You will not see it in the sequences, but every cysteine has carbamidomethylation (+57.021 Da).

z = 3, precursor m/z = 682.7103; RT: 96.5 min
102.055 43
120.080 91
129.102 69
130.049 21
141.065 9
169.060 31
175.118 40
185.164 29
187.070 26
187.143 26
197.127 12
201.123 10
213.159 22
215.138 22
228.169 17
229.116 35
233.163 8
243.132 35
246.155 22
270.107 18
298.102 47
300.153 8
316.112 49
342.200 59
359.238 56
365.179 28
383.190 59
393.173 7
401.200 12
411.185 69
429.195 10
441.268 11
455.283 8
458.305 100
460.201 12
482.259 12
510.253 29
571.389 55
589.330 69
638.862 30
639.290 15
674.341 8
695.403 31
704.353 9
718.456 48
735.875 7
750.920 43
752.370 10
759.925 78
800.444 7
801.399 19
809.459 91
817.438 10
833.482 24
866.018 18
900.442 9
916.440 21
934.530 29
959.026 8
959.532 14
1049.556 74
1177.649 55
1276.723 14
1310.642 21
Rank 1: EGEIVELVKDTDFLVLAR
Conf.: very high
PTMs: none
Chemical formula: C92H152N22O30
Mass error: +2.2 ppm
Explained intensity: 80%
Order not fixed by the main ion series: none
Assigned peaks: 175.118: y1 +R; 246.155: y2 +A; 359.238: y3 +L; 458.305: y4 +V; 571.389: y5 +L; 718.456: y6 +F; 833.482: y7 +D; 934.530: y8 +T; 1049.556: y9 +D; 1177.649: y10 +K; 589.330: y10^2; 1276.723: y11 +V; 638.862: y11^2; 695.403: y12^2 +L; 759.925: y13^2 +E; 809.459: y14^2 +V; 959.026: y17^2 +GEI; 187.070: b2 +EG; 316.112: b3 +E; 429.195: b4 +I; 750.920: y13-H2O^2; 169.060: b2-H2O; 298.102: b3-H2O; 411.185: b4-H2O; 510.253: b5-H2O; 639.290: b6-H2O; 1310.642: b12-H2O; 102.055: a1; 401.200: a4; 185.164: int. IV-CO; 201.123: int. VE-CO; 213.159: int. IV; 215.138: int. EI-CO; 228.169: int. VK; 229.116: int. VE; 243.132: int. EI; 300.153: int. GEI; 342.200: int. EIV; 441.268: int. VELV; 455.283: int. IVEL; 460.201: int. KDTD; 120.080: F immonium; 959.532: y17^2 iso1

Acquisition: Sample source (organism): Marchantia polymorpha. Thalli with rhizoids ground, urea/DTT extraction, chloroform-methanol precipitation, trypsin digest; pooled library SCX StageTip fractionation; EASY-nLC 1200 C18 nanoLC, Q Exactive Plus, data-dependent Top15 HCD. Sample conditions: run type: fraction series; material: thallus with rhizoids; pooled conditions: Tak-1, Tak-2, Mpfer-1, Mpmri-1; extract: strong cation exchange fractionation; fraction: SCX fraction 8. The protease here was trypsin. The spectra come from Q Exactive Plus, and fragmentation was by HCD.